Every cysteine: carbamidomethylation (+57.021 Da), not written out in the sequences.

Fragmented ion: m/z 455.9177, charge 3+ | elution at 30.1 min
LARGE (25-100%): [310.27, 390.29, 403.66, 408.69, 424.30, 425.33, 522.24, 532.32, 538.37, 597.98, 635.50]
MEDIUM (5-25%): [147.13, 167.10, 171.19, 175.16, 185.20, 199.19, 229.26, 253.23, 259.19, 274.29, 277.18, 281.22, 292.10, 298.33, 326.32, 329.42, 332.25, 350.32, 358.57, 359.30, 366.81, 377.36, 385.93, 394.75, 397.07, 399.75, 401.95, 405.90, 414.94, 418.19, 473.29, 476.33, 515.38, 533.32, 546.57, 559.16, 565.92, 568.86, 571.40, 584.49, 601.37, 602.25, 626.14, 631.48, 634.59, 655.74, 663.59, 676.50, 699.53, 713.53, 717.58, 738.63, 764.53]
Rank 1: KALYGTTVEEVR
Confidence in the match: 0.99
Alternative assignments: n/a
Mods: none | Chemical formula: C60H100N16O20
Peak assignments: 175.16 -> y1; 274.29 -> y2; 366.81 -> y6++; 418.19 -> b8++; 476.33 -> b4; 515.38 -> b5-H2O or y4-NH3; 532.32 -> y4; 631.48 -> y5; 634.59 -> b6

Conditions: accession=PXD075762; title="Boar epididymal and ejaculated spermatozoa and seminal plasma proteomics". The sample material stems from Sus scrofa domesticus. Experimental condition: strain: Pietrain; material: epididymal spermatozoa; health: mature fertile; fraction: gel band 19; extract: SDS extraction, SDS-PAGE in-gel tryptic digest. Proteins were proteolysed with trypsin. Mass spectrometer LTQ Orbitrap Velos, fragmentation CID. Fragment tolerance: 0.5 m/z.